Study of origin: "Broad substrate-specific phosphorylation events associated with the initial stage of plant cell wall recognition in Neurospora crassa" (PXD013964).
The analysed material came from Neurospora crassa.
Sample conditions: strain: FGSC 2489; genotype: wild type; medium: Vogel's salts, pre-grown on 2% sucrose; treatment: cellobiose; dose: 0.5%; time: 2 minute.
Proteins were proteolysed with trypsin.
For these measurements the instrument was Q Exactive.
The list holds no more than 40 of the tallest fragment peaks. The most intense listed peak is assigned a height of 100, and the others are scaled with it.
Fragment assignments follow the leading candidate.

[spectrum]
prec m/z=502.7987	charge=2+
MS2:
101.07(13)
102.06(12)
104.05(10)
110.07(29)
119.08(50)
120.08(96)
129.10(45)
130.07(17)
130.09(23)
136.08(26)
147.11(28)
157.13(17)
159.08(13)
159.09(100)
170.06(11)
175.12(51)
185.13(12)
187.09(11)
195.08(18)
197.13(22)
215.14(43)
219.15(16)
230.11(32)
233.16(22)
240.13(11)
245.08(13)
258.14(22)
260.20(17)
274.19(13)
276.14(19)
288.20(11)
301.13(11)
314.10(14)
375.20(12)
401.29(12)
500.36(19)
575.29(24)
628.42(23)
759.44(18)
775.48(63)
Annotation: 175.12 y(1) +R, 288.20 y(2) +L, 401.29 y(3) +L, 500.36 y(4) +V, 628.42 y(5) +Q, 775.48 y(6) +F, 230.11 b(2) +TQ, 375.20 FQV internal, 101.07 Imm-Q, 120.08 Imm-F
ID: TQFQVLLR [near certain]
Modifications: none
Formula: C46H77N13O12
Calculated mass: 1003.5815 Da
Precursor error: +1.4 ppm
Share of listed intensity explained: 33%
Bond coverage: 6 of 7
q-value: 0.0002
Source protein: Inositol polyphosphate phosphatase (NCU03792, Q1K7H6)
Residues: 648-655
Organism: Neurospora crassa
Order taken from the database: T1-Q2